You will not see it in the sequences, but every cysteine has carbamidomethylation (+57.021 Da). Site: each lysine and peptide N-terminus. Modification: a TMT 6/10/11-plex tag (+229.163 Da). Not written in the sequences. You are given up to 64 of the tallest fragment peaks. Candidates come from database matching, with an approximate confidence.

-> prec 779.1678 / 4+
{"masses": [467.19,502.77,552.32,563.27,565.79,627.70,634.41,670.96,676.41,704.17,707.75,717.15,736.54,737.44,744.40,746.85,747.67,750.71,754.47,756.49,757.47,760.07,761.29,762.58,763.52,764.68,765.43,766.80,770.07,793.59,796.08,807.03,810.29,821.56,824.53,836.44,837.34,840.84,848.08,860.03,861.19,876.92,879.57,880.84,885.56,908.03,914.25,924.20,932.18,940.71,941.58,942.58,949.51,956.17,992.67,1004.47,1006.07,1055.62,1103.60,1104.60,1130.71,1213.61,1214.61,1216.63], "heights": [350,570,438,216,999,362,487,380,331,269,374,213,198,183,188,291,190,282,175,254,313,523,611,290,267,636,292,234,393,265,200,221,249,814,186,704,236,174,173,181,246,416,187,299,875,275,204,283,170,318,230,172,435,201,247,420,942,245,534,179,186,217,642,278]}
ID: FSVICPAVLQQLNFHPCEDRPK 99%
Modifications: only the fixed ones
Monoisotopic mass: 3112.6356 Da
Precursor error: +2.1 ppm
Cleavages seen: 12 of 21
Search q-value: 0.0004
Protein match: Metal cation symporter ZIP8 (SLC39A8, Q9C0K1)
Position in protein: 97-118
Precursor neutral mass: 3112.642 Da
Order taken from the database: F1-V3, P6-A7, N13-F14, P16-E18, D19-K22
Explained peaks: 563.27 b3, 565.79 y7²⁺, 634.41 y8²⁺, 676.41 b4, 744.40 y4, 760.07 y17³⁺, 793.59 b12²⁺, 821.56 y11²⁺, 836.44 b5, 837.34 b5 M+1, 885.56 y12²⁺, 924.20 b14²⁺, 949.51 y13²⁺, 992.67 b15²⁺, 1004.47 b7, 1006.07 y14²⁺, 1055.62 y15²⁺, 1103.60 b8, 1104.60 b8 M+1, 1130.71 y7 or y17-H2O²⁺, 1216.63 b9

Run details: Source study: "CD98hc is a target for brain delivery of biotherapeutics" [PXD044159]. Taxonomy: Homo sapiens. Protein digestion was performed with trypsin. Note that the data were acquired on Orbitrap Fusion with CID fragmentation. Fragment m/z values are accurate only to about 0.5.